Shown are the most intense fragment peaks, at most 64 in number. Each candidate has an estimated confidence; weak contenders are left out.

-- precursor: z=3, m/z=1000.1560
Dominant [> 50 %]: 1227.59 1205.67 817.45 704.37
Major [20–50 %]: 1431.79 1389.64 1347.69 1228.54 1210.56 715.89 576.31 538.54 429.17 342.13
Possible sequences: {"GLTM[Oxidation]LDHEQVSPEDPGAQFLIQTGSVGR": "low"}
Fragment assignments: 576.31: y6, 704.37: y7, 817.45: y8, 1205.67: y11, 715.89: y14^2, 1227.59: b11, 1210.56: b11-NH3, 342.13: int(PED)

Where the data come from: organism=Mus musculus. Proteolytic enzyme: trypsin. MS2 spectra: HCD, acquired on Orbitrap Exploris 480.